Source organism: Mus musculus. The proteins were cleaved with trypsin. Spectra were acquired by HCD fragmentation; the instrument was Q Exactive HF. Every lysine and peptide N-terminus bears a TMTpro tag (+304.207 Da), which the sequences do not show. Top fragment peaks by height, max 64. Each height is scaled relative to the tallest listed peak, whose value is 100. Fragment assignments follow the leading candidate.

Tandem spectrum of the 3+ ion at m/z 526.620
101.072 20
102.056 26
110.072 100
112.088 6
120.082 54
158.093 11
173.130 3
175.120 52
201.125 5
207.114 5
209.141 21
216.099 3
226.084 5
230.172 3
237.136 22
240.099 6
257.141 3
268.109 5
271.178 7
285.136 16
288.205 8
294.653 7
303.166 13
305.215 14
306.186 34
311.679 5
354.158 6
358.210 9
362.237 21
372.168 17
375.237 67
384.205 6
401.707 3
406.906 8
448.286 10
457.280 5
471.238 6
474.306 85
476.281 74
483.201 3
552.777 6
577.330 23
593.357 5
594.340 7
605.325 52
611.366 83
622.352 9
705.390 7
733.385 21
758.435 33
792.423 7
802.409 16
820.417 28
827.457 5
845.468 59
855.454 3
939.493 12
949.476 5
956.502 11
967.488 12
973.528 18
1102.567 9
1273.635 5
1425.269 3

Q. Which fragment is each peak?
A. y1 +R at 175.120, y2 +L at 288.205, y3 +S at 375.237, y4 +V at 474.306, y5 +H at 611.366, y5(2+) at 306.186, y6 +F at 758.435, y7 +S at 845.468, y8 +Q at 973.528, y9 +E at 1102.567, b1 +G at 362.237, b2 +N at 476.281, b3 +E at 605.325, b4 +Q at 733.385, b5 +S at 820.417, b6 +F at 967.488, b7(2+) +H at 552.777, y1-NH3 at 158.093, y2-NH3 at 271.178, y3-NH3 at 358.210, y4-NH3 at 457.280, y5-H2O at 593.357, y5-NH3 at 594.340, y7-H2O at 827.457, y8-NH3 at 956.502, b5-H2O at 802.409, b6-H2O at 949.476, a2 at 448.286, a3 at 577.330, a4 at 705.390, a5 at 792.423, a6 at 939.493, SL-CO internal at 173.130, SL internal at 201.125, HV-CO internal at 209.141, QS internal at 216.099, HV internal at 237.136, FH-CO internal at 257.141, FH internal at 285.136, SFH-H2O internal at 354.158, SFH internal at 372.168, FHV internal at 384.205, SFHV internal at 471.238, imm Q at 101.072, imm E at 102.056, imm H at 110.072, imm R-NH3 at 112.088, imm F at 120.082, cleaved tag at 305.215

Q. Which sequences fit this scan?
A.
1) GNEQSFHVSLR, probability 99%